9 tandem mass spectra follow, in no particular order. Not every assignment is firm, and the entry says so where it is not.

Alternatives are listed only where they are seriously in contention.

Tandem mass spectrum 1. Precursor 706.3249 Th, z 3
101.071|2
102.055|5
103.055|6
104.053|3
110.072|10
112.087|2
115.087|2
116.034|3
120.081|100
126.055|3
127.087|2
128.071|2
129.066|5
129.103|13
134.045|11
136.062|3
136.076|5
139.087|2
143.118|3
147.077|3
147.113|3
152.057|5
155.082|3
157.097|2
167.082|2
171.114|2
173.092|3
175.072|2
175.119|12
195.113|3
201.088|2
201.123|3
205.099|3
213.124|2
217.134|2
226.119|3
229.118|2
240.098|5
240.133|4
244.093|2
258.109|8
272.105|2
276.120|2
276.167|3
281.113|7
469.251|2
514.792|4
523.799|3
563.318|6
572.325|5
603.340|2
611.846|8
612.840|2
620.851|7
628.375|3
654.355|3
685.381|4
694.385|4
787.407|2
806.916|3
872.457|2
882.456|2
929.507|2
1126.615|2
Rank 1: SST(+79.97)MGADFPPPPSPHSLRR [40%] / SSTMGADFPPPPS(+79.97)PHSLRR [25%] / SSTMGADFPPPPSPHS(+79.97)LRR [10%] / S(+79.97)STMGADFPPPPSPHSLRR [5%] / other [20%]
Peak assignments under the best match:
ion	m/z
immonium F	120.081
y1	175.119
immonium H	110.072
y11-H2O 2+	611.846
b3-H3PO4	258.109
y11 2+	620.851
y10-H2O 2+	563.318
y10 2+	572.325
internal GA	129.066
y12 2+	694.385
y12-H2O 2+	685.381
y9-H2O 2+	514.792
internal SL	201.123
y9 2+	523.799
a2	147.077
y15-H2O 2+	806.916
internal PP	195.113
immonium M	104.053
immonium R-NH3	112.087
internal GAD	244.093
internal GA-CO	101.071
b2	175.072
y10-NH3	1126.615

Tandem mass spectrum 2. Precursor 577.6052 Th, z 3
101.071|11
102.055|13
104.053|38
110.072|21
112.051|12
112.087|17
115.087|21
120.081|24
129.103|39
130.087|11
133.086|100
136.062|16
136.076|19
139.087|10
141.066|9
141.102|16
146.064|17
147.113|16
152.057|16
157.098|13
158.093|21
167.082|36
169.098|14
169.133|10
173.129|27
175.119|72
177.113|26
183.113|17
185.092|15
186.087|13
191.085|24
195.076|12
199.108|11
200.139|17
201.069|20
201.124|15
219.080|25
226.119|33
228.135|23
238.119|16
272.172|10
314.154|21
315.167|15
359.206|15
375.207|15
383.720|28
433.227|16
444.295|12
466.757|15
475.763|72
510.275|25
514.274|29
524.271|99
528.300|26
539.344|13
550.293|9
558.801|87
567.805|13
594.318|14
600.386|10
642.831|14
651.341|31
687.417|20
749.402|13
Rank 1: MSLNAPS(+79.97)PSPGPRPSR [90%] / MSLNAPSPS(+79.97)PGPRPSR [10%]
Share of listed intensity explained: 38%
Peak assignments under the best match:
ion	m/z
y11-H3PO4 2+	558.801
y1	175.119
y9 2+	475.763
immonium M	104.053
y13-H3PO4 2+	651.341
y7 2+	383.720
y10-H3PO4 2+	510.275
b2	219.080
a2	191.085
b3-H2O	314.154
y1-NH3	158.093
b2-H2O	201.069
immonium R-NH3	112.087
internal SLN	315.167
y9-H2O 2+	466.757
y7-NH3 2+	375.207
y3	359.206
y12-H3PO4 2+	594.318
y7-NH3	749.402

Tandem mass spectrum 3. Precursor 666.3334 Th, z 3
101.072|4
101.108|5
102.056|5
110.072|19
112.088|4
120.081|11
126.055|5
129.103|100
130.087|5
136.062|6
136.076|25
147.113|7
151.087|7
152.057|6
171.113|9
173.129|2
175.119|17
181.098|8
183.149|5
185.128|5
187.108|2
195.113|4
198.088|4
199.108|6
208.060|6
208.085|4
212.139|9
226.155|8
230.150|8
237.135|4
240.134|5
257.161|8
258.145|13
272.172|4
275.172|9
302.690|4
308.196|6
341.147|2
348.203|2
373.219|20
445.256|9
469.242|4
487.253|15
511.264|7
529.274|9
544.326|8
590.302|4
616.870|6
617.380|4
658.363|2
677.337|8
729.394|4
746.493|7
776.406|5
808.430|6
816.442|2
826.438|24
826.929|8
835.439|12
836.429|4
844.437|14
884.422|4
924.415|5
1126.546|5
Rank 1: KTPPIHVNGEPTVSS(+79.97)PTR [50%] / KTPPIHVNGEPTVS(+79.97)SPTR [35%] / other [15%]
Peak assignments under the best match:
ion	m/z
y8-H3PO4	826.438
y3	373.219
immonium H	110.072
y1	175.119
y16-H3PO4 2+	835.439
internal PPIH	445.256
b2-H2O	212.139
y5-H3PO4	529.274
b2	230.150
internal PPIHV	544.326
internal PPI	308.196
y8	924.415
immonium E	102.056
a1	101.108
y11-H3PO4	1126.546
b14 2+	729.394
y16 2+	884.422
immonium R-NH3	112.088
internal PPIHVN	658.363
internal PIH	348.203

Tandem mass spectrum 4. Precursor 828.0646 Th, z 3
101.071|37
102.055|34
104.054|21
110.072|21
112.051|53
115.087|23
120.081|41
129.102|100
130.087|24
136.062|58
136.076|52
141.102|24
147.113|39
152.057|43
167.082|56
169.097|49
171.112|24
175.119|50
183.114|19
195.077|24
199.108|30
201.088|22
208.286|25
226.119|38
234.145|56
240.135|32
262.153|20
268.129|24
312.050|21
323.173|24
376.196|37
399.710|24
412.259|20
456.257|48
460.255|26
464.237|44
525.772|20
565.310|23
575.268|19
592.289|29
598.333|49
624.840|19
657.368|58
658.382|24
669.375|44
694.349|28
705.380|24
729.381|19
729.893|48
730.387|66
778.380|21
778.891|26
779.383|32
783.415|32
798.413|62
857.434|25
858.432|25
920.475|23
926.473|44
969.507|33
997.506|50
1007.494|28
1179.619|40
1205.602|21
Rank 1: RVVGGEAEQALS(+79.97)PTSSQIQTESK [98%]
Share of listed intensity explained: 39%
Peak assignments:
ion	m/z
y1-H2O	129.102
b8	798.413
y2	234.145
b10	997.506
b6	598.333
b7	669.375
b9	926.473
y4	464.237
b2-NH3 2+	120.081
b12-H3PO4	1179.619
y1	147.113
immonium Q	101.071
immonium E	102.055
y5	592.289
y9	1007.494
y16-H3PO4 2+	858.432
y1-NH3	130.087
b8 2+	399.710
y6	705.380
y8	920.475
y11	1205.602
y5-NH3	575.268

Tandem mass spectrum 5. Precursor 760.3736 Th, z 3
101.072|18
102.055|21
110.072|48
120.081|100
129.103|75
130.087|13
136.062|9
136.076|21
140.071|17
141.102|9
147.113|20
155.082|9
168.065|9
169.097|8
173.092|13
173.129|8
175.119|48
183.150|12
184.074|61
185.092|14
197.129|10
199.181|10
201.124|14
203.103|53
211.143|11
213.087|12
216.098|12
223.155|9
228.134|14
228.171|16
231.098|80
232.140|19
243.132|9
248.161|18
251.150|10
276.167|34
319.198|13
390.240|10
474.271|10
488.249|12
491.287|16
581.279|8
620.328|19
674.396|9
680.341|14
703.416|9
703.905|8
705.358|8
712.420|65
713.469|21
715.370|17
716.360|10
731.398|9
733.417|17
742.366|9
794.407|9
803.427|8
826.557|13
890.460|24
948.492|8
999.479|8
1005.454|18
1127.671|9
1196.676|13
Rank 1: TEVQFGHAGAFANSQLETAATK via the M+1 peak [90%]
Share of listed intensity explained: 43%
Peak assignments:
ion	m/z
immonium F	120.081
b2	231.098
y1-H2O	129.103
a2	203.103
immonium H	110.072
immonium E	102.055
y1	147.113
y6	620.328
y2	248.161
immonium Q	101.072
y7	733.417
y5	491.287
y1-NH3	130.087
y3	319.198
b2-H2O	213.087
y4	390.240
y9	948.492

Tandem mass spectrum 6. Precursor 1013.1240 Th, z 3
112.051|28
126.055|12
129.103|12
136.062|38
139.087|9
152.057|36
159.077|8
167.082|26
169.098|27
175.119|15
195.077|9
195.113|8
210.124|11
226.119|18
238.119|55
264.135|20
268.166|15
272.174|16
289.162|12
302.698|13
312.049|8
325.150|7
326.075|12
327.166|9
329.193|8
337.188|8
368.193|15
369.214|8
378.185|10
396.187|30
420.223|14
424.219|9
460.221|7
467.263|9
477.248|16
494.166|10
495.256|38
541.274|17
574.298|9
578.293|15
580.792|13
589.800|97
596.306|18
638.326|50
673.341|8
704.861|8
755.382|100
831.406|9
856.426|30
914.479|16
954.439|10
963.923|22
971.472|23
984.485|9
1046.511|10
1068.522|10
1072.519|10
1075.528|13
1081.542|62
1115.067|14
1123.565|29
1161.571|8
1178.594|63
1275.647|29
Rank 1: TGS(+79.97)PAVTPGPGHNLSAAS(+79.97)PPPQTPGGSQGPR [55%] / TGS(+79.97)PAVTPGPGHNLS(+79.97)AASPPPQTPGGSQGPR [30%] / T(+79.97)GSPAVTPGPGHNLSAAS(+79.97)PPPQTPGGSQGPR [5%]
Peak assignments under the best match:
ion	m/z
y8	755.382
y12 2+	589.800
y12	1178.594
y11	1081.542
y13 2+	638.326
b6-H3PO4	495.256
b5-H3PO4	396.187
y9	856.426
y24-H3PO4 2+	1123.565
y13	1275.647
internal PA	169.098
y5-NH3 2+	264.135
internal PQ	226.119
b7-H3PO4	596.306
y11 2+	541.274
y2	272.174
internal PAV	268.166
internal PPQTPG	578.293
y1	175.119
internal PPPQ	420.223
y12-H2O 2+	580.792
b3	326.075
b5	494.166
internal PQT	327.166
internal PPQT	424.219
y10	984.485
y12-NH3	1161.571
b2	159.077
y3	329.193
internal PAVT	369.214
internal PP	195.113
b4-H3PO4	325.150

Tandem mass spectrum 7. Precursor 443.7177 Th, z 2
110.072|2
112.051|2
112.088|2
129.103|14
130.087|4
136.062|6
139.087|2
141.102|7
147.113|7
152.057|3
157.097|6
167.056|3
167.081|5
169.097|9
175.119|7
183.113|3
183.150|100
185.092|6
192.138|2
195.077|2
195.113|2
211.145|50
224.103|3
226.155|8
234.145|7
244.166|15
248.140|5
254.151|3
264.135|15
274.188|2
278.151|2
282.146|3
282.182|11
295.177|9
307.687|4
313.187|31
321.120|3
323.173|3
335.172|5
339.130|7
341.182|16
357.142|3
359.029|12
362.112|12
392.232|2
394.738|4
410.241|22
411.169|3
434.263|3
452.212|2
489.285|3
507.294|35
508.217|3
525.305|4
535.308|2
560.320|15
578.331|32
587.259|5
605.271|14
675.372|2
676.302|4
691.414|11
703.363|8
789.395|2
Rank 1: LS(+79.97)ATSLSK [90%]
Share of listed intensity explained: 7%
Peak assignments:
ion	m/z
y1-H2O	129.103
y1	147.113
y2	234.145
y1-NH3	130.087
b2-H3PO4	183.113
y4	434.263
b3-H3PO4	254.151
y5	535.308
y7-H3PO4	675.372

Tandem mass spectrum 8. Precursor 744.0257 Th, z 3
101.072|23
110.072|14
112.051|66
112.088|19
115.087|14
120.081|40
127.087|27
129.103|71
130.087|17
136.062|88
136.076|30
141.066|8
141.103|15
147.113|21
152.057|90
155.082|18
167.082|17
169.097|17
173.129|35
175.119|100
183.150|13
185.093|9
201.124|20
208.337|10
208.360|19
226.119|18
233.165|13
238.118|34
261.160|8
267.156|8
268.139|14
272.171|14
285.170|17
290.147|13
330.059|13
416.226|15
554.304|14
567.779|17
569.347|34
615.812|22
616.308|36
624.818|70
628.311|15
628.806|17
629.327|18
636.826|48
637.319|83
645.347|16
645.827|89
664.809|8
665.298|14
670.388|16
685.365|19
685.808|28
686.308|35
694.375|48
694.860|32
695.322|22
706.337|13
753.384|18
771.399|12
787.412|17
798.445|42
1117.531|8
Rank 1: GPPS(+79.97)RSGTQIDQQGATPPLSR [30%] / GPPSRSGT(+79.97)QIDQQGATPPLSR [30%] / GPPSRS(+79.97)GTQIDQQGATPPLSR [30%]
Peak assignments under the best match:
ion	m/z
y1	175.119
y8	798.445
y5	569.347
a2	127.087
immonium Q	101.072
immonium R-NH3	112.088
b2	155.082
y5 2+	285.170
y6	670.388

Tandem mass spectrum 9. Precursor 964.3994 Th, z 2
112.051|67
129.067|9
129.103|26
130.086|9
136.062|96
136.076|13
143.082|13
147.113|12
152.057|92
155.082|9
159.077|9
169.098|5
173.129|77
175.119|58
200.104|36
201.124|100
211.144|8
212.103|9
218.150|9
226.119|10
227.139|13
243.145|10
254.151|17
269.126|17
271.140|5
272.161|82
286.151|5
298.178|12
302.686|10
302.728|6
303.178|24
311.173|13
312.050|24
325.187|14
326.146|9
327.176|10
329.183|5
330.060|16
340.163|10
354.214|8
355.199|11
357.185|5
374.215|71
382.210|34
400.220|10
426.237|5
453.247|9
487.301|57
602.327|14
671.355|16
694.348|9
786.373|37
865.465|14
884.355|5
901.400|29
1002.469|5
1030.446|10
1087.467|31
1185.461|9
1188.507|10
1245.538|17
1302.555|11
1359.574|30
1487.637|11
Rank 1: SLAAGAGGGTGEDDS(+79.97)DIAQR [90%]
Share of listed intensity explained: 60%
Peak assignments:
ion	m/z
b2	201.124
b3	272.161
a2	173.129
y3	374.215
y1	175.119
y4	487.301
y7-H3PO4	786.373
internal AQ	200.104
b5-H2O	382.210
y10-H3PO4	1087.467
y14-H3PO4	1359.574
y8-H3PO4	901.400
y2	303.178
y12-H3PO4	1245.538
b3-H2O	254.151
y6-H3PO4	671.355
b4-H2O	325.187
y5	602.327
internal AA	143.082
y16-H3PO4	1487.637
y13-H3PO4	1302.555
b5	400.220
y11-H3PO4	1188.507
y9-H3PO4	1030.446
internal GT	159.077
b6-H2O	453.247
internal AG	129.067
y2-NH3	286.151
internal AAGA	271.140
y7	884.355
y3-NH3	357.185

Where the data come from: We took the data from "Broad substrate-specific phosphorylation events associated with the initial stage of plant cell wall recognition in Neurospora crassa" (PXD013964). The specimen is from Neurospora crassa. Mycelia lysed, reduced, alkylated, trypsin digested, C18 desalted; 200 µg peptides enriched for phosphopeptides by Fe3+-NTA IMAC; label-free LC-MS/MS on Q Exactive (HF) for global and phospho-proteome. Protease for the digest: trypsin.